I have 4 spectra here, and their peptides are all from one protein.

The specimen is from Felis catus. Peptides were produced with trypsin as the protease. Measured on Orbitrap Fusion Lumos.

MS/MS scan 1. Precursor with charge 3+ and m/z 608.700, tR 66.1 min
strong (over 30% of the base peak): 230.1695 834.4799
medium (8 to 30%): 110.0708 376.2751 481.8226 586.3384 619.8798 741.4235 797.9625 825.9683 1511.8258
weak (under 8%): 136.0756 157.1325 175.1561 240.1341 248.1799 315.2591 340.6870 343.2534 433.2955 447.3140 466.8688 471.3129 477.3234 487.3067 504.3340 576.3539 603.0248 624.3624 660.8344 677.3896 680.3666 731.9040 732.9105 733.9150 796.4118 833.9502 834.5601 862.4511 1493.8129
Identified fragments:
* 376.2751 = y1
* 477.3234 = y2
* 481.8226 = y4++
* 619.8798 = y6++
* 677.3896 = y7++
* 741.4235 = y8++
* 343.2534 = b1
* 471.3129 = b2
* 586.3384 = b3
* 862.4511 = b5
* 732.9105 = y8-NH3++
* 315.2591 = a1
* 603.0248 = precursor-NH3+++
* 230.1695 = cleaved tag
Hits:
  (tmt)-LQDFEQK(tmt)TK(tmt) 0.99

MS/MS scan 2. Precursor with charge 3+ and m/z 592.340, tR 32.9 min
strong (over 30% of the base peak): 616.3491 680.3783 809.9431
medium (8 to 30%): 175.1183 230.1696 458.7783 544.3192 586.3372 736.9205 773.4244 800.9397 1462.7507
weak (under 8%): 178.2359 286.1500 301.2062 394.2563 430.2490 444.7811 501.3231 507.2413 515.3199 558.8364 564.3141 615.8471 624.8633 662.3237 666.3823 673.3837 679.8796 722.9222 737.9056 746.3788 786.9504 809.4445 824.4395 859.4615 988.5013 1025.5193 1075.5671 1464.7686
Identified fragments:
* 175.1183 = y1
* 544.3192 = y4
* 746.3788 = y6
* 859.4615 = y7
* 988.5013 = y8
* 673.3837 = y9++
* 737.9056 = y10++
* 301.2062 = b1
* 430.2490 = b2
* 394.2563 = b3++
* 458.7783 = b4++
* 515.3199 = b5++
* 558.8364 = b6++
* 616.3491 = b7++
* 680.3783 = b8++
* 736.9205 = b9++
* 286.1500 = y2-NH3
* 586.3372 = precursor-H2O+++
* 230.1696 = cleaved tag
Hits:
  (tmt)-AEK(tmt)ELSDQIQR 0.99

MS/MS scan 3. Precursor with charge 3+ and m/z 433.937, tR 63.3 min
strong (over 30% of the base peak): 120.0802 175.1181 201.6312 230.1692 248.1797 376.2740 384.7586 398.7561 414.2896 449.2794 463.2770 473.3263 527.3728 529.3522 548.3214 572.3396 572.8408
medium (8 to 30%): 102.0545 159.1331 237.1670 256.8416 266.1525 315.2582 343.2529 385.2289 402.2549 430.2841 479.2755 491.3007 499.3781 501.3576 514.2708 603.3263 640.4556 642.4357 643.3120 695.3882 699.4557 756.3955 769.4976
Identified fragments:
* 175.1181 = y1
* 402.2549 = y3
* 201.6312 = y3++
* 266.1525 = y4++
* 479.2755 = y8++
* 343.2529 = b1
* 414.2896 = b2
* 527.3728 = b3
* 640.4556 = b4
* 769.4976 = b5
* 385.2289 = y3-NH3
* 514.2708 = y4-NH3
* 643.3120 = y5-NH3
* 756.3955 = y6-NH3
* 315.2582 = a1
* 499.3781 = a3
* 102.0545 = E immonium
* 230.1692 = cleaved tag
Hits:
  (tmt)-IALLEEARR 0.99

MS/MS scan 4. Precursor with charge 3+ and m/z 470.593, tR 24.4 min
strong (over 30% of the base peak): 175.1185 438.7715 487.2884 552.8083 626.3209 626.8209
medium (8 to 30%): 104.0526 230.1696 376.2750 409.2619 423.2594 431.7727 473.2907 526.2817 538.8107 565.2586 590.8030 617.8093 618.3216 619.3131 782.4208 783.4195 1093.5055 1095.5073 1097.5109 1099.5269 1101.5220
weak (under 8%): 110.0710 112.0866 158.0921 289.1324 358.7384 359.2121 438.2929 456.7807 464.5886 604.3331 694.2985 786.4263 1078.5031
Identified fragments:
* 175.1185 = y1
* 565.2586 = y4
* 694.2985 = y5
* 526.2817 = y6++
* 359.2121 = b1
* 358.7384 = b2++
* 423.2594 = b3++
* 487.2884 = b4++
* 552.8083 = b5++
* 158.0921 = y1-NH3
* 289.1324 = y2-NH3
* 464.5886 = precursor-H2O+++
* 104.0526 = M immonium
* 112.0866 = R-NH3 immonium
* 230.1696 = cleaved tag
Hits:
  (tmt)-EK(tmt)EQMMR 0.99

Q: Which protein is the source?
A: FERM domain-containing protein (EZR, A0ABI7YAY9).

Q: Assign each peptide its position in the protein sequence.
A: EKEQMMR (336-342), LQDFEQKTK (351-359), AEKELSDQIQR (361-371), IALLEEARR (428-436).

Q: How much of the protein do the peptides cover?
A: A total of 36 of 639 residues (6%).